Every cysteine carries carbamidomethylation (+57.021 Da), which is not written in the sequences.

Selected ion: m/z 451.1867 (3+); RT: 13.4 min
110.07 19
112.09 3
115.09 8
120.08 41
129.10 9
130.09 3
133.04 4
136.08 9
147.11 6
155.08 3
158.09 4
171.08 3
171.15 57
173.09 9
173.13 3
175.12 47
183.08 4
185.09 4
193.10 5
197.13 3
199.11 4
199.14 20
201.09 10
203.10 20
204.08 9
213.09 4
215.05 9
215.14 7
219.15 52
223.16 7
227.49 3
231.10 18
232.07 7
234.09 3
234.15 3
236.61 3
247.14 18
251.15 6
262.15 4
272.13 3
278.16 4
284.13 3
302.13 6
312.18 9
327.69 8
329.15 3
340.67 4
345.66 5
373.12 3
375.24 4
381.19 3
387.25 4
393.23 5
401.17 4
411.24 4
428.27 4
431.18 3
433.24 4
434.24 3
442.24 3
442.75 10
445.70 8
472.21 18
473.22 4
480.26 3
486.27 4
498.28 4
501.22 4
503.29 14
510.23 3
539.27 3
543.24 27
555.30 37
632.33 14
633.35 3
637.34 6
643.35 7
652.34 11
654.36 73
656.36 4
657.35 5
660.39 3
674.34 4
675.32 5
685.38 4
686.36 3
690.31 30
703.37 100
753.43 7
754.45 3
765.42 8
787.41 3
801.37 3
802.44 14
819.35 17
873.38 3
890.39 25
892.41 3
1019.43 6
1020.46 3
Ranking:
  ACTEAEFACHR: secure
Formula: C54H82N18O19S2; Error: -4.6 ppm; Intensity explained: 28%; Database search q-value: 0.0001; Protein match: Basement membrane-specific heparan sulfate proteoglycan core protein (HSPG2, A0AAA9TDR0); Species: Bos taurus
Ions assigned: [(110.07, "Imm-H"), (112.09, "Imm-R-NH3"), (120.08, "Imm-F"), (133.04, "Imm-C(cam)"), (158.09, "y1-NH3+"), (175.12, "y1+"), (204.08, "a2+"), (232.07, "b2+"), (302.13, "TEA internal"), (312.18, "y2+"), (345.66, "y5++"), (401.17, "y6-H2O++"), (445.70, "y7++"), (472.21, "y3+"), (501.22, "y8-H2O++"), (543.24, "y4+"), (690.31, "y5+"), (819.35, "y6+"), (890.39, "y7+"), (1019.43, "y8+")]
Probable second peptide in the scan: VVAEQLSR, 2+, precursor 451.26. Ions: b2+ 199.14, y4+ 503.29, y5+ 632.33, y6+ 703.37, y7+ 802.44

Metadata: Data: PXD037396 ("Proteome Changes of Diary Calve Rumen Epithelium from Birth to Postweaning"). organism=Bos taurus. Conditions of this sample: strain: Holstein; material: rumen epithelium. Digestion of the proteins employed trypsin. Spectra were acquired by HCD fragmentation; the instrument was Q Exactive HF.